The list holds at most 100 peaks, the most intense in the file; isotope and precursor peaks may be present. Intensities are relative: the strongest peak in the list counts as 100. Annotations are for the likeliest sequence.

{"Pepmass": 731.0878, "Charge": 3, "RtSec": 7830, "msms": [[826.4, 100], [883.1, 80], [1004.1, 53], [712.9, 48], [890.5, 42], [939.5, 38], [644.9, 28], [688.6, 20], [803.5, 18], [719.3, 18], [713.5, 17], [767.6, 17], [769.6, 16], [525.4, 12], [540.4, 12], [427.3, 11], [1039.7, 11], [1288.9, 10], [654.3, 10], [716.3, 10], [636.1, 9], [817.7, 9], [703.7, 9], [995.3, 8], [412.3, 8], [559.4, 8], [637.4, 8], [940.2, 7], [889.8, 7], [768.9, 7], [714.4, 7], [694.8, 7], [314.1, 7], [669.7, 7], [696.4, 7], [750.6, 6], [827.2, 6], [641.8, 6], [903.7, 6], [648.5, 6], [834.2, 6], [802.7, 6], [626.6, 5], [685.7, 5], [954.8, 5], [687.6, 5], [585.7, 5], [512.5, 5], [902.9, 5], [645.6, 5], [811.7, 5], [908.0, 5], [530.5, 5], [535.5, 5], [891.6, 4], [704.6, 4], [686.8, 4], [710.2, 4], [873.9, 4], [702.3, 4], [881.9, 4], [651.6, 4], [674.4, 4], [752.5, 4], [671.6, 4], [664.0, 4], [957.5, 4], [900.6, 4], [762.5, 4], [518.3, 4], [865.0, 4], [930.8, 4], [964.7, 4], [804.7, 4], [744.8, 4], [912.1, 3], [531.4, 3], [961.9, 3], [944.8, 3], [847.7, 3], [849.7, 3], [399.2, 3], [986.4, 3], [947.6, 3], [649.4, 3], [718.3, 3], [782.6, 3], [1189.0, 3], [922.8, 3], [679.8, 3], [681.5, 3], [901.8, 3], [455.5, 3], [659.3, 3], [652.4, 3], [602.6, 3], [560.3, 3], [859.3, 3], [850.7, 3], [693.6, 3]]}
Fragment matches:
- y3+ +NLR(+10), 412.3
- y4+ +L, 525.4
- y5+ +Y, 688.6
- y6+ +D, 803.5
- y7+ +S, 890.5
- y11+, 1288.9
- y11++, 644.9
- y12++ +K(+8), 712.9
- y13++ +I, 769.6
- y14++ +N, 826.4
- y15++ +I, 883.1
- y16++ +L, 939.5
- y18++ +AE, 1039.7
- b4+, 427.3
- b5+ +I, 540.4
- b6+ +N, 654.3
- b7+ +I, 767.6
- b8+ +K(+8), 903.7
- b17++, 947.6
- y11-H2O++, 636.1
- y14-H2O++, 817.7
- b7-NH3+, 750.6
- b18-H2O++ or y17-H2O++, 995.3
- y17++ or b18++, 1004.1
- y6+ isotope, 804.7
- y7+ isotope, 891.6
Peptide call: LAELINIK(+8)PSTLSDYLNLR(+10) (0.99)
Modifications: a heavy SILAC label on K8 and a heavy SILAC label on R19; Formula: C86[13C]12H165N19[15N]6O30; Monoisotopic mass: 2190.2379 Da; Explained intensity: 62%; Cleavages seen: 13 of 18

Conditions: Taxon: Staphylococcus aureus subsp. aureus str. Newman. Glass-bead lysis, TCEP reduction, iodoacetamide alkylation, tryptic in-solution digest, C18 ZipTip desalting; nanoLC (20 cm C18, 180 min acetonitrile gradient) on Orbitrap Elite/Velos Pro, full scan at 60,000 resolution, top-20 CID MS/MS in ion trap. Digestion of the proteins employed trypsin. The technique used to fragment the peptides was CID. Expect fragment mass errors of up to 0.5 m/z.